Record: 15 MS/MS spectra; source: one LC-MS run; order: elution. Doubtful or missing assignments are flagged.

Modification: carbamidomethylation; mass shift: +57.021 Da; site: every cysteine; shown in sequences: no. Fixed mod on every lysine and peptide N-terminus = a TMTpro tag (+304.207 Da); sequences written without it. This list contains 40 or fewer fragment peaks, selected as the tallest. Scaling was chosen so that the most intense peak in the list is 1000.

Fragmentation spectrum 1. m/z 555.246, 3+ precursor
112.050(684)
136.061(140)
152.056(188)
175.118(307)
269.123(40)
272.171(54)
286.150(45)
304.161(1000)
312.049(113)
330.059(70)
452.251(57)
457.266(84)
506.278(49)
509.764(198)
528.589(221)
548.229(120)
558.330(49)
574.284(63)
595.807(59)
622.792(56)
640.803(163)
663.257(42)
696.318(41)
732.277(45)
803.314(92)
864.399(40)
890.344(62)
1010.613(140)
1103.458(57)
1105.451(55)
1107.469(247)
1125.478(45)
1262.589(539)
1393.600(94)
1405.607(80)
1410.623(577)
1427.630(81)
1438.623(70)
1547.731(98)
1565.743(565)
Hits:
- RNTSAS[+79.9663]DEDER 95%
Intensity explained: 40% | Bonds covered: 4 of 10 | Neutral mass: 1662.716 Da
Fragment assignments:
175.118: y1
286.150: y2-H2O
304.161: y2
452.251: b6-H3PO4++
509.764: b7-H3PO4++
548.229: y4
558.330: b2-NH3
574.284: b8-H3PO4++
663.257: y5
696.318: b10-H3PO4++
732.277: y6-H3PO4
803.314: y7-H3PO4
890.344: y8-H3PO4
1105.451: y10-H3PO4
1262.589: b9-H3PO4

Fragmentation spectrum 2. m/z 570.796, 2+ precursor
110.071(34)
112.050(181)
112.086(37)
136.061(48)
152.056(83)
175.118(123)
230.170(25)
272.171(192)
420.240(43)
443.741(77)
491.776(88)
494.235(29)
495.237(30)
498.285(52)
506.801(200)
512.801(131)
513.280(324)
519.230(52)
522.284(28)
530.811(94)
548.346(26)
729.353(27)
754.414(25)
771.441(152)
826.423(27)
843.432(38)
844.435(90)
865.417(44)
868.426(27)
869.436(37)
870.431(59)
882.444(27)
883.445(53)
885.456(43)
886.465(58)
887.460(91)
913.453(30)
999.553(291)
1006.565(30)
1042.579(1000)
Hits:
- GRPSS[+79.9663]PR 85%
- GRPS[+79.9663]SPR 5%
Intensity explained: 13% | Bonds covered: 2 of 6 | Neutral mass: 1139.577 Da
Fragment assignments under the best match:
112.086: immonium R-NH3
175.118: y1
272.171: y2
771.441: b5-H3PO4
869.436: b5

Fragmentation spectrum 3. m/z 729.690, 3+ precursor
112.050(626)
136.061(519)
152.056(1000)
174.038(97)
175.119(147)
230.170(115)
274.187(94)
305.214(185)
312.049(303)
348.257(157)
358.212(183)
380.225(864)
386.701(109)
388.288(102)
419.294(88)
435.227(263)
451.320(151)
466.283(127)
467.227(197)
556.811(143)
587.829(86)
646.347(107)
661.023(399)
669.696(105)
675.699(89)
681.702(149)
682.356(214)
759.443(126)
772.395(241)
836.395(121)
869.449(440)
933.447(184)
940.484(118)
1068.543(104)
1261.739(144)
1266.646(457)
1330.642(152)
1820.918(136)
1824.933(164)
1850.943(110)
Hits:
- RNTT[+79.9663]PTGAAPPAGM[+15.9949]TSTR 55%
- anything else 45%
Neutral mass: 2186.048 Da
Fragment assignments:
175.119: y1
305.214: whole tag
380.225: b4-H3PO4++
435.227: y9-CH4SO++
467.227: y9++
759.443: b4-H3PO4
772.395: y8-CH4SO
836.395: y8
869.449: y9-CH4SO
933.447: y9
940.484: y10-CH4SO
1068.543: y12-CH4SO
1266.646: y14-CH4SO
1330.642: y14

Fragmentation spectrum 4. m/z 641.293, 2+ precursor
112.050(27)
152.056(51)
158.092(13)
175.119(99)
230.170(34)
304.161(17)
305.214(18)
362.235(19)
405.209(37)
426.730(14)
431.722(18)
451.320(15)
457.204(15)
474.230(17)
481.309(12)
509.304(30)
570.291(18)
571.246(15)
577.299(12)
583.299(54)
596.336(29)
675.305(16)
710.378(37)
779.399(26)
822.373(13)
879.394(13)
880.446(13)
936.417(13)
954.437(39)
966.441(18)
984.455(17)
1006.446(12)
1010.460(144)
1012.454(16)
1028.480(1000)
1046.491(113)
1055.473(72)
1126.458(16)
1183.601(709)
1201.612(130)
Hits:
- GFSNS[+79.9663]TER 90%
Intensity explained: 13% | Bonds covered: 7 of 7 | Organism: Mus musculus | Neutral mass: 1280.571 Da
Fragment assignments:
158.092: y1-NH3
175.119: y1
304.161: y2
305.214: whole tag
362.235: b1
405.209: y3
474.230: y4-H3PO4
481.309: a2
509.304: b2
596.336: b3
675.305: y6-H3PO4
710.378: b4
779.399: b5-H3PO4
822.373: y7-H3PO4
880.446: b6-H3PO4

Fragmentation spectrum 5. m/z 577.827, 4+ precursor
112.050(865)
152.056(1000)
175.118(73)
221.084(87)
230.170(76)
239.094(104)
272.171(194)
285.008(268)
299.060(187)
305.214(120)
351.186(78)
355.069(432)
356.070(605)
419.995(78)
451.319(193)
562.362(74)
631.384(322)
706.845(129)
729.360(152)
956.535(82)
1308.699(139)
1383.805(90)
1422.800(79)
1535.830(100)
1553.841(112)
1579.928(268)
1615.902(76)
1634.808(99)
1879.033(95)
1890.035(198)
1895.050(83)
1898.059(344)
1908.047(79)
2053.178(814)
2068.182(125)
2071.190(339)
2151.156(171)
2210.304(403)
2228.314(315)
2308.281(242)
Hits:
- TRS[+79.9663]PVEKENQK 90%
Intensity explained: 16% | Bonds covered: 4 of 10 | Organism: Mus musculus | Neutral mass: 2307.279 Da
Fragment assignments:
305.214: whole tag
451.319: y1
562.362: b2
631.384: b3-H3PO4
729.360: b3
1383.805: y6
1579.928: y8
2308.281: precursor

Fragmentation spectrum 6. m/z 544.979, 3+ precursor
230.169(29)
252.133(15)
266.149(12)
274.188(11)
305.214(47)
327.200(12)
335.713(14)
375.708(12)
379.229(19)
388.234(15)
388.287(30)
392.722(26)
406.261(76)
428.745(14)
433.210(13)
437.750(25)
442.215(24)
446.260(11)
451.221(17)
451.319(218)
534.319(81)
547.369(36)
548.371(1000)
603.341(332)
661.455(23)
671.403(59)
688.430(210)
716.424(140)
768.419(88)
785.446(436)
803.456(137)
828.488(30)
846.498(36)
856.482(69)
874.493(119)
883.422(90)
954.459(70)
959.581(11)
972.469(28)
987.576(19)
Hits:
- TQS[+79.9663]LSALPK 98%
Intensity explained: 65% | Bonds covered: 5 of 8 | Organism: Mus musculus | Neutral mass: 1631.915 Da
Fragment assignments:
305.214: whole tag
406.261: b1
451.319: y1
534.319: b2
548.371: y2
603.341: b3-H3PO4
661.455: y3
716.424: b4-H3PO4
803.456: b5-H3PO4
874.493: b6-H3PO4
883.422: b5-H2O
954.459: b6-H2O
972.469: b6
987.576: b7-H3PO4

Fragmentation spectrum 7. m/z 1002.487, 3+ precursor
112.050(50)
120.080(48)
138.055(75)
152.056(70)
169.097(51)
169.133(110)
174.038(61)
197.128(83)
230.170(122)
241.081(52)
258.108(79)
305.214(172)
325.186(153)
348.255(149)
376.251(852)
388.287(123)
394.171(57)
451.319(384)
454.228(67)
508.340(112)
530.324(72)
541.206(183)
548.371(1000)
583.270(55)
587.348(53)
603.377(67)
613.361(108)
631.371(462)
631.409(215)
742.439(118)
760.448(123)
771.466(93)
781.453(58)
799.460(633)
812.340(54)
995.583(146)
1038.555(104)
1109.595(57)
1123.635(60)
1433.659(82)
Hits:
- APGTPAPVQEENDSTAFMET[+79.9663]PK 99%
Intensity explained: 82% | Bonds covered: 8 of 21 | Organism: Mus musculus | Neutral mass: 3004.439 Da
Fragment assignments:
120.080: immonium F
169.097: int. PA
169.133: int. PV-CO
197.128: int. PV
258.108: int. QE
305.214: whole tag
325.186: int. PVQ
348.255: a1
376.251: b1
451.319: y1
454.228: int. PVQE
530.324: b3
548.371: y2
583.270: int. PVQEE
603.377: a4
613.361: b4-H2O
631.371: b4
631.409: y3-H3PO4
760.448: y4-H3PO4
771.466: a6
781.453: b6-H2O
799.460: b6
995.583: b8
1038.555: y6-H3PO4
1109.595: y7-H3PO4
1123.635: b9

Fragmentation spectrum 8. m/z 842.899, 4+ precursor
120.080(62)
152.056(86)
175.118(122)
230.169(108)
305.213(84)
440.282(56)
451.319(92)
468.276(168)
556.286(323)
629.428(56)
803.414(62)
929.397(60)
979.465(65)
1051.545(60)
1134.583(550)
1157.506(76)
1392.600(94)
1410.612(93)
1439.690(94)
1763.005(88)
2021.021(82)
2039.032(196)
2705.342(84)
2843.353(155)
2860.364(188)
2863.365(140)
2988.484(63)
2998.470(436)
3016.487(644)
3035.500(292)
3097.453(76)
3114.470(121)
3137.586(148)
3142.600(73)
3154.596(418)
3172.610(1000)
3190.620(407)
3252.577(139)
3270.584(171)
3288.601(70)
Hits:
- YPESNRT[+79.9663]PVKPS[+79.9663]SVEEEDSFFR 45%
- YPESNRT[+79.9663]PVKPSS[+79.9663]VEEEDSFFR 40%
- anything else 15%
Organism: Mus musculus | Neutral mass: 3367.567 Da
Fragment assignments under the best match:
120.080: immonium F
175.118: y1
305.213: whole tag
440.282: a1
468.276: b1
556.286: y4
629.428: int. PVK
929.397: y7
1051.545: b6
1134.583: b7-H3PO4
1157.506: y9
1410.612: y12-H3PO4
1763.005: b10-H3PO4
2039.032: y15-H3PO4

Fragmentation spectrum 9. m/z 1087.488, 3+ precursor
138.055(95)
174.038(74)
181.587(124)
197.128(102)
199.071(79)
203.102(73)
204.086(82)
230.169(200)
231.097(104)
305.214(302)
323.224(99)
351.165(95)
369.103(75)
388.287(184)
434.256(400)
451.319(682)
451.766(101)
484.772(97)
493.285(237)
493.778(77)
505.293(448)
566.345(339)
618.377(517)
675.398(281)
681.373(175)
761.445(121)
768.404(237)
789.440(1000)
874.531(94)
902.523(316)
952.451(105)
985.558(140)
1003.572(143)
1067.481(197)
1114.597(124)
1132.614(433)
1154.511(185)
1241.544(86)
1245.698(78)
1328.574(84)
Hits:
- EALGNLTELNSSDGESSSDS[+79.9663]DSDDK 95%
Intensity explained: 79% | Bonds covered: 13 of 24 | Organism: Mus musculus | Neutral mass: 3259.442 Da
Fragment assignments:
203.102: int. TE-CO
231.097: int. TE
305.214: whole tag
434.256: b1
451.319: y1
505.293: b2
566.345: y2
618.377: b3
675.398: b4
681.373: y3
761.445: a5
768.404: y4
789.440: b5
874.531: a6
902.523: b6
952.451: y6-H3PO4
985.558: b7-H2O
1003.572: b7
1067.481: y7-H3PO4
1114.597: b8-H2O
1132.614: b8
1154.511: y8-H3PO4
1241.544: y9-H3PO4
1245.698: b9
1328.574: y10-H3PO4

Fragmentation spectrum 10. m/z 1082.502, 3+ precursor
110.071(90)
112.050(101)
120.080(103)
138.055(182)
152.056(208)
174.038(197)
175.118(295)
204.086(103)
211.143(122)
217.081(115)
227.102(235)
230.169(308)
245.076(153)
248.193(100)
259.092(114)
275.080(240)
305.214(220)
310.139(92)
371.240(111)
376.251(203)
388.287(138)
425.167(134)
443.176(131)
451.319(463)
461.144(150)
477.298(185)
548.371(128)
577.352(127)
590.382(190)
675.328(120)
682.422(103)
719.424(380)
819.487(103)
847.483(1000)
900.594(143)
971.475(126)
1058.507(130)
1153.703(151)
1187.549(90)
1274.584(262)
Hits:
- ATLEQPETDEVEQVSESNS[+79.9663]IEELER 85%
- ATLEQPETDEVEQVSES[+79.9663]NSIEELER 5%
Intensity explained: 46% | Bonds covered: 7 of 24 | Organism: Mus musculus | Neutral mass: 3244.484 Da
Fragment assignments under the best match:
175.118: y1
305.214: whole tag
376.251: b1
443.176: int. PETD
477.298: b2
590.382: b3
675.328: y5
719.424: b4
819.487: a5
847.483: b5
971.475: y8-H3PO4
1058.507: y9-H3PO4
1187.549: y10-H3PO4
1274.584: y11-H3PO4

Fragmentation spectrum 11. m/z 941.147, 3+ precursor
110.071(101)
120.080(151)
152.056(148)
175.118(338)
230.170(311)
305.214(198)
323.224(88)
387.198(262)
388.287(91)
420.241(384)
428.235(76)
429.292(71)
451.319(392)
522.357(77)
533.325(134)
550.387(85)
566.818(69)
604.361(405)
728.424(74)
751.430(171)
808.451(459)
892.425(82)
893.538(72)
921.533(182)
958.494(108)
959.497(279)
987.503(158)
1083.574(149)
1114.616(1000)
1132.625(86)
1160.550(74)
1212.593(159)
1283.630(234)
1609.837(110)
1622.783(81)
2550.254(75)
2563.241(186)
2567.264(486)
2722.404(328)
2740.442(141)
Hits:
- DLAFGITTSGVQDPEKS[+79.9663]PDR 90%
Intensity explained: 50% | Bonds covered: 9 of 19 | Organism: Mus musculus | Neutral mass: 2820.419 Da
Fragment assignments:
120.080: immonium F
175.118: y1
305.214: whole tag
387.198: y3
420.241: b1
533.325: b2
604.361: b3
751.430: b4
808.451: b5
893.538: a6
921.533: b6
1114.616: y7-H3PO4
1212.593: y7
1609.837: b13

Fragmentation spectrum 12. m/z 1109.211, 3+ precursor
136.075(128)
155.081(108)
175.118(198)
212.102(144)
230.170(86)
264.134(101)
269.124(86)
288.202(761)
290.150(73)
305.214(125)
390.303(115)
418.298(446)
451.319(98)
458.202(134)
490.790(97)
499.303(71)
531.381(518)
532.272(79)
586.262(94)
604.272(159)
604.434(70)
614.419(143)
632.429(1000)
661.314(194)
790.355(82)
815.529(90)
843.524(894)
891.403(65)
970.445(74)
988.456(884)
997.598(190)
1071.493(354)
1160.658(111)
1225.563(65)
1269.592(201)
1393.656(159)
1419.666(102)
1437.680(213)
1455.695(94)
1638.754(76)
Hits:
- LLTPNPGYGTQVGTSPAPTT[+79.9663]PTEEEDLR 90%
Intensity explained: 87% | Bonds covered: 13 of 27 | Organism: Mus musculus | Neutral mass: 3324.611 Da
Fragment assignments:
136.075: immonium Y
155.081: int. PG
175.118: y1
212.102: int. PN
269.124: int. NPG
288.202: y2
305.214: whole tag
390.303: a1
418.298: b1
531.381: b2
532.272: y4
586.262: int. PNPGYG
604.272: int. PGYGTQ
604.434: a3
614.419: b3-H2O
632.429: b3
661.314: y5
790.355: y6
815.529: a5
843.524: b5
891.403: y7
970.445: y8-H2O
988.456: y8
997.598: b7
1071.493: y9-H3PO4
1160.658: b8
1269.592: y11-H3PO4
1437.680: y13-H3PO4

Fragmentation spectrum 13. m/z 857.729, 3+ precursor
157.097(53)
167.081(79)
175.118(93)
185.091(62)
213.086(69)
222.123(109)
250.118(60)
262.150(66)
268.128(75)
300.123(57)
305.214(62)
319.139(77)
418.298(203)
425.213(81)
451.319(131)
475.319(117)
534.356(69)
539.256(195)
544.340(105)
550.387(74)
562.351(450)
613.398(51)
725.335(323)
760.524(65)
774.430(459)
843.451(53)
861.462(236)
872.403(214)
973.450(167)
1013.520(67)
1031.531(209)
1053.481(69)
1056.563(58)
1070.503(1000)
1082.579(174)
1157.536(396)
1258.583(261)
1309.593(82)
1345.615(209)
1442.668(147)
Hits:
- LGSPDSTS[+79.9663]PSTSPTFWNYSR 90%
- LGSPDST[+79.9663]SPSTSPTFWNYSR 10%
Intensity explained: 83% | Bonds covered: 17 of 19 | Organism: Mus musculus | Neutral mass: 2570.165 Da
Fragment assignments under the best match:
157.097: int. SP-CO
167.081: int. SP-H2O
175.118: y1
185.091: int. SP
213.086: int. PD
262.150: y2
305.214: whole tag
418.298: b1
425.213: y3
475.319: b2
534.356: a3
539.256: y4
544.340: b3-H2O
562.351: b3
725.335: y5
774.430: b5
843.451: b6-H2O
861.462: b6
872.403: y6
973.450: y7
1031.531: b8-H3PO4
1053.481: y8-NH3
1070.503: y8
1157.536: y9
1258.583: y10
1345.615: y11
1442.668: y12

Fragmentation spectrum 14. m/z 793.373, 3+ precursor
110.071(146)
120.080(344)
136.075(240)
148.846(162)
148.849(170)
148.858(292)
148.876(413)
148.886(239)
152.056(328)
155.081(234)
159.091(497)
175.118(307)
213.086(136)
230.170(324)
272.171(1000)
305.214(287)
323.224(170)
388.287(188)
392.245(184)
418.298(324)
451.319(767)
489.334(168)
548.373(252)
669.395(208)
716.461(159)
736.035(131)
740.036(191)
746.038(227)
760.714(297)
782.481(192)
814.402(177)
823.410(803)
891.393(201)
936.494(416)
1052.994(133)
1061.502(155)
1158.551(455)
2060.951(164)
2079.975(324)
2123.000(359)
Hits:
- SATSGDIWPGLSAYDNS[+79.9663]PR 80%
- SATSGDIWPGLS[+79.9663]AYDNSPR 10%
Organism: Mus musculus | Neutral mass: 2377.097 Da
Fragment assignments under the best match:
136.075: immonium Y
159.091: immonium W
175.118: y1
272.171: y2
305.214: whole tag
392.245: b1
760.714: precursor-H3PO4+++
823.410: b6
891.393: y8-H3PO4
936.494: b7
1061.502: y10-H3PO4
1158.551: y11-H3PO4

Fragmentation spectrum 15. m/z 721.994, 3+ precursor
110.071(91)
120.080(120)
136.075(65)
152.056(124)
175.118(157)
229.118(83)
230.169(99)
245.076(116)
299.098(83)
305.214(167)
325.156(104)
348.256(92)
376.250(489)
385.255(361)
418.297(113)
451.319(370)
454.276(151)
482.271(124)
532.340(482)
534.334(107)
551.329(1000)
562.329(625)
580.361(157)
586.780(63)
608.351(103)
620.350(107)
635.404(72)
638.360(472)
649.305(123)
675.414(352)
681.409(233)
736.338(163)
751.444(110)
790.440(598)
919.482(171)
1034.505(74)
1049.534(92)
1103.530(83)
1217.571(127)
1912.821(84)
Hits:
- AWLDEDS[+79.9663]NLSPS[+79.9663]PLR 99%
Intensity explained: 69% | Bonds covered: 10 of 14 | Organism: Mus musculus | Neutral mass: 2162.960 Da
Fragment assignments:
175.118: y1
229.118: int. LD
245.076: int. DE
305.214: whole tag
325.156: y5++
348.256: a1
376.250: b1
385.255: y3
454.276: y4-H3PO4
534.334: a2
551.329: y5-H3PO4
562.329: b2
638.360: y6-H3PO4
649.305: y5
675.414: b3
736.338: y6
751.444: y7-H3PO4
790.440: b4
919.482: b5
1034.505: b6
1103.530: b7-H3PO4
1217.571: b8-H3PO4

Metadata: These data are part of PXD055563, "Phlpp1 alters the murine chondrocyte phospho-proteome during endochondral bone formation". Material from Mus musculus was analysed. The sample: material: chondrocytes; extract: phosphopeptide enriched (Fe-NTA); fraction: 01. Digestion of the proteins employed trypsin. Instrument = Orbitrap Fusion Lumos.